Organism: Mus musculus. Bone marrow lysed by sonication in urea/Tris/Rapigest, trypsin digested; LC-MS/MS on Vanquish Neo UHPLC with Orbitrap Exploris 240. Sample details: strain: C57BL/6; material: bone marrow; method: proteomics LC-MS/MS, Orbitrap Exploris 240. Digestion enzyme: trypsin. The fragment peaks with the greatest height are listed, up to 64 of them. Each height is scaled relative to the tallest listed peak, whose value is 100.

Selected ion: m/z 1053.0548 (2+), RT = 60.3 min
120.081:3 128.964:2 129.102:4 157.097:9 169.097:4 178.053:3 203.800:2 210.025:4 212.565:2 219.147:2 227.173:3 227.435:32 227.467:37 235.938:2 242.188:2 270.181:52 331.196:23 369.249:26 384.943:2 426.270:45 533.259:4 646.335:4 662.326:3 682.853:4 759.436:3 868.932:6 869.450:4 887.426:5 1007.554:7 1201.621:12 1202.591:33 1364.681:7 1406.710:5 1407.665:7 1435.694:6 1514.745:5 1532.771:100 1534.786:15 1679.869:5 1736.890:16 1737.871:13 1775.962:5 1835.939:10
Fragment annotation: 331.196: y3, 533.259: y5, 646.335: y6, 759.436: y7, 1007.554: y9, 1201.621: y11, 1364.681: y12, 682.853: y12²⁺, 1435.694: y13, 1532.771: y14, 1679.869: y15, 1736.890: y16, 868.932: y16²⁺, 1835.939: y17, 157.097: b1, 270.181: b2, 369.249: b3, 426.270: b4, 1514.745: y14-H2O, 129.102: a1, 242.188: a2, 169.097: internal PA, 227.173: internal IL, 120.081: F immonium
Top hit: [+43.0058]-LIVGFPAYGHTFILSDPSK (probable, 90%)
Modified residues: carbamylation on the N-terminus | Elemental formula: C100H149N23O27 | Matched intensity: 67%